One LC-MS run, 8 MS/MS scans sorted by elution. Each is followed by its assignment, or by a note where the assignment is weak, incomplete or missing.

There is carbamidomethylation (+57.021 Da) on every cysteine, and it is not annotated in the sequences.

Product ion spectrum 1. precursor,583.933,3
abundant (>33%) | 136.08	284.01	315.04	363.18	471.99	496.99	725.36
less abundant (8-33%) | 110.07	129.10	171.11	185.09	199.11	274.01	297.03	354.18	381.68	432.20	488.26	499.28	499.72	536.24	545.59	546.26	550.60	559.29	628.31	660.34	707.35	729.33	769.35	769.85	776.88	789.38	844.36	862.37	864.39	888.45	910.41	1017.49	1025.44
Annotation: y6 628.31, y7 725.36, y7(2+) 363.18, y14(2+) 769.35, y15(3+) 545.59, b8 862.37, b9 1025.44, y1-18 129.10, y7-18 707.35, y7-18(2+) 354.18, b8-18 844.36, a2 185.09, immonium H 110.07, immonium Y 136.08, y14(2+) 13C 769.85
First choice: DPGFRN[+0.9840]SSYPETGHGK
Confidence: fairly high, 90%
Formula: C75H108N22O27
Theoretical neutral mass: 1748.7754 Da
Intensity explained: 42%
Neutral mass: 1748.777 Da

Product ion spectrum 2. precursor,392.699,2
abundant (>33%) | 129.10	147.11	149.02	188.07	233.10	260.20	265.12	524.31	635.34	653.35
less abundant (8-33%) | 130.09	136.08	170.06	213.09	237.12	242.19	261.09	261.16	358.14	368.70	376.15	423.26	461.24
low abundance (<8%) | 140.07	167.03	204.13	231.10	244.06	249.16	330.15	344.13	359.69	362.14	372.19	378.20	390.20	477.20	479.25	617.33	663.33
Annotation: y1 147.11, y2 260.20, y3 423.26, y4 524.31, y5 653.35, b2 261.09, b3 362.14, y1-18 129.10, y1-17 130.09, y2-18 242.19, y5-18 635.34, b3-18 344.13, a2 233.10, int(ET-18) 213.09, int(ET) 231.10, int(TY-28) 237.12, int(TY) 265.12, int(TYI) 378.20, immonium Y 136.08
First choice: METYIK
Confidence: medium, 80%
Not ruled out: METYLK - very low, 20%
Mass alone cannot separate the I and L versions.
Neutral mass: 783.383 Da

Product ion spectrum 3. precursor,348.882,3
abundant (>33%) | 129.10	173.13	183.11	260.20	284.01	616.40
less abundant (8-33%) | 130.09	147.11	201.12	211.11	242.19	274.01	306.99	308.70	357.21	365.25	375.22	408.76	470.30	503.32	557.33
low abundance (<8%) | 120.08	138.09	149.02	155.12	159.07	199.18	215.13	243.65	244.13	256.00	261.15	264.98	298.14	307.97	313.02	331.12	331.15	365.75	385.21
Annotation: y1 147.11, y2 260.20, y3 375.22, y4 503.32, y5 616.40, y5(2+) 308.70, y7(2+) 408.76, y1-18 129.10, y1-17 130.09, y2-18 242.19, y3-18 357.21, y4-17(2+) 243.65, b2-18 211.11, b3-18 298.14, a2 201.12, int(LLKD) 470.30
First choice: EVSLLKDLK
Confidence: high, 99%
Formula: C47H85N11O15
Theoretical neutral mass: 1043.6227 Da
Intensity explained: 48%
Neutral mass: 1043.624 Da

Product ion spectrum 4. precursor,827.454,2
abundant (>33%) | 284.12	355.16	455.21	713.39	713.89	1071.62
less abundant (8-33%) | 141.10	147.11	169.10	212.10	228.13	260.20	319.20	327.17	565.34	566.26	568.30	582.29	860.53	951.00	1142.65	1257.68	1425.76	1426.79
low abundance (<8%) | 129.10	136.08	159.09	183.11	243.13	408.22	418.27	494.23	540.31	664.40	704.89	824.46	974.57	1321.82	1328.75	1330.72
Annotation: y1 147.11, y3 319.20, y4 418.27, y5 565.34, y6 664.40, y8 860.53, y9 974.57, y10 1071.62, y11 1142.65, y12 1257.68, y13 1328.75, y14 1425.76, y14(2+) 713.39, b2 228.13, b6 582.29, y1-18 129.10, y14-17(2+) 704.89, b5-17 494.23, int(PA-28) 141.10, int(PA) 169.10, int(NP) 212.10, int(PAD) 284.12, int(PADA) 355.16, int(PNPV) 408.22, int(PADAPN) 566.26, y14(2+) 13C 713.89
First choice: LNPADAPNPVVFVATK with an M+1 precursor
Confidence: fairly high, 90%
Formula: C76H121N19O22
Theoretical neutral mass: 1651.8934 Da
Intensity explained: 81%
Neutral mass: 1652.893 Da (M+1 peak)

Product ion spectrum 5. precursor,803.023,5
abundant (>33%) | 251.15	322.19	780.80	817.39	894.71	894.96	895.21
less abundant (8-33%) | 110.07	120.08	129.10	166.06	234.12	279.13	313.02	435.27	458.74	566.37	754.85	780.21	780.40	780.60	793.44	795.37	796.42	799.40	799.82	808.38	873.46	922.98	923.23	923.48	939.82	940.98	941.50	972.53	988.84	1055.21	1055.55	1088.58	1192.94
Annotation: y15(2+) 817.39, y28(3+) 1055.21, b2 251.15, b3 322.19, b4 435.27, y1-18 129.10, y15-18(2+) 808.38, b9-18(2+) 458.74, immonium H 110.07, immonium F 120.08, y28(3+) 13C 1055.55
First choice: IHALPESVSIFSLKEIQLQKDPGFRNSSYPETGHGK with an M+1 precursor
Confidence: low, 60%
Neutral mass: 4010.079 Da (M+1 peak)

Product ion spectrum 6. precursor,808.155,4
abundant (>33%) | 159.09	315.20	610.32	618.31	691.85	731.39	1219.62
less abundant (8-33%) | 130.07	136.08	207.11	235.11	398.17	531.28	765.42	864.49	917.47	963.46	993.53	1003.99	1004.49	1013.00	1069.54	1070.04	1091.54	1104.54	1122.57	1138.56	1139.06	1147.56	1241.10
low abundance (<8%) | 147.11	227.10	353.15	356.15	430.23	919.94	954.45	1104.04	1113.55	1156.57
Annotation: y1 147.11, y3 315.20, y4 430.23, y5 531.28, y6 618.31, y7 731.39, y8 917.47, y10 1091.54, b17(2+) 919.94, b18(2+) 963.46, b19(2+) 1013.00, b20(2+) 1069.54, b22(2+) 1156.57, b18-18(2+) 954.45, b19-18(2+) 1003.99, b21-18(2+) 1104.04, b21-17(2+) 1104.54, b22-18(2+) 1147.56, b23-17(2+) 1241.10, immonium W 159.09, b19-18(2+) 13C 1004.49, b20(2+) 13C 1070.04
First choice: SSTFLSHSISNQANVHQSVISSWLSTDPAK with an M+1 precursor
Confidence: fairly high, 90%
Formula: C140H218N40O48
Theoretical neutral mass: 3227.5847 Da
Intensity explained: 50%
Neutral mass: 3228.591 Da (M+1 peak)

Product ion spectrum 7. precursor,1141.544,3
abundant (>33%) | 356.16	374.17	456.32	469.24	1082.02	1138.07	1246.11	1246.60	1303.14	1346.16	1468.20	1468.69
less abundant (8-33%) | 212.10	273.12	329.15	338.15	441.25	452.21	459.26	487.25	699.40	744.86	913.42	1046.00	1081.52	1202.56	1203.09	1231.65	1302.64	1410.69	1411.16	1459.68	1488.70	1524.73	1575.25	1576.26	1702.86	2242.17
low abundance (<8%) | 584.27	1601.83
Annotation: y4 456.32, y6 699.40, y13 1488.70, y13(2+) 744.86, y14 1601.83, y15 1702.86, y18(2+) 1046.00, y19(2+) 1081.52, y20(2+) 1138.07, y21(2+) 1202.56, y22(2+) 1246.11, y23(2+) 1302.64, y24(2+) 1346.16, y25(2+) 1410.69, y26(2+) 1468.20, y27(2+) 1524.73, y28(2+) 1575.25, b3 273.12, b4 374.17, b5 487.25, y26-17(2+) 1459.68, b4-18 356.16, b5-18 469.24, b6-18 584.27, b9-18 913.42, a5 459.26, int(AEQ) 329.15, y19(2+) 13C 1082.02, y23(2+) 13C 1303.14
First choice: GSQTIDESLSELAEQMTIEENSSKDNEPIVK with an M+1 precursor
Confidence: fairly high, 90%
Formula: C141H233N37O59S
Theoretical neutral mass: 3420.6090 Da
Intensity explained: 69%
Neutral mass: 3421.610 Da (M+1 peak)

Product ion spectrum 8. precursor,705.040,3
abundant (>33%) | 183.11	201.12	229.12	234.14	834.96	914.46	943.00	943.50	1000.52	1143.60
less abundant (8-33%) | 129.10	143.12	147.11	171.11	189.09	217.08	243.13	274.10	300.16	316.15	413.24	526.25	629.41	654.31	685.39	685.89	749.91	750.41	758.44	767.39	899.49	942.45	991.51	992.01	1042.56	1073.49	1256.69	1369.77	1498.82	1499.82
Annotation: y1 147.11, y2 234.14, y4 526.25, y5 654.31, y6 767.39, y7 914.46, y8 1042.56, y9 1143.60, y10 1256.69, y11 1369.77, y11(2+) 685.39, y12 1498.82, y12(2+) 749.91, y14(2+) 834.96, y15(2+) 899.49, y16(2+) 943.00, y17(2+) 1000.52, b2 229.12, b3 316.15, y1-18 129.10, y17-18(2+) 991.51, y17-17(2+) 992.01, a2 201.12, int(GI-28) 143.12, int(GI) 171.11, int(SE-28) 189.09, int(SE) 217.08, int(IE) 243.13, int(SEG) 274.10, int(EGI) 300.16, int(GIEL) 413.24, y11(2+) 13C 685.89, y12(2+) 13C 750.41, y16(2+) 13C 943.50, y12 13C 1499.82
First choice: LDSEGIELITKFLQYESK
Confidence: high, 99%
Formula: C96H153N21O32
Theoretical neutral mass: 2112.0991 Da
Intensity explained: 90%
Neutral mass: 2112.098 Da

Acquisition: Organism(s): Homo sapiens. Enzyme used for proteolysis: trypsin. Fragmentation was done with HCD.